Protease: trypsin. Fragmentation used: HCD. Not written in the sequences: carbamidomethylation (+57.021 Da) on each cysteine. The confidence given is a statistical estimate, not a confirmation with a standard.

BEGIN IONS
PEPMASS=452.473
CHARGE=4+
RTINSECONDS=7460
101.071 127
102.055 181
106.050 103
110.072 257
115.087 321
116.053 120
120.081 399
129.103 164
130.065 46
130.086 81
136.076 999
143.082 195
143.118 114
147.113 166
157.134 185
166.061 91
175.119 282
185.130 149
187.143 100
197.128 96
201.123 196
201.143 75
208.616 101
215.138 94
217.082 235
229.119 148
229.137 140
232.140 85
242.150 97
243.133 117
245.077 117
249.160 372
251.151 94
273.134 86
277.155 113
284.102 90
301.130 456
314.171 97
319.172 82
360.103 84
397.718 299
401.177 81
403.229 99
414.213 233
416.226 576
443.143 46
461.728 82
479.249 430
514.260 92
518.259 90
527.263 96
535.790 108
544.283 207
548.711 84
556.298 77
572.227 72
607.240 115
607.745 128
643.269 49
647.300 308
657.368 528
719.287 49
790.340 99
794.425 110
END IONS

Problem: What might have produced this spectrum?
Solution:
1) YLDEDTIYHLQPSGR (99%)

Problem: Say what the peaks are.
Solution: y1 at 175.12, y2 at 232.14, y3 at 319.17, y4 at 416.23, y4^2 at 208.62, y5 at 544.28, y6 at 657.37, y7 at 794.43, y7^2 at 397.72, y8^2 at 479.25, y9^2 at 535.79, b2 at 277.16, b6-H2O at 719.29, a2 at 249.16, int. TI-CO at 187.14, int. TI-H2O at 197.13, int. LD-CO at 201.12, int. TI at 215.14, int. DT at 217.08, int. LD at 229.12, int. LQ at 242.15, int. DE at 245.08, int. HL at 251.15, int. YH-CO at 273.13, int. YH at 301.13, int. DED at 360.10, int. IYH at 414.21, imm Q at 101.07, imm E at 102.06, imm H at 110.07, imm Y at 136.08

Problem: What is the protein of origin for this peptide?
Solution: S-adenosylmethionine synthase isoform type-2 (MAT2A, P31153), residues 235 to 249.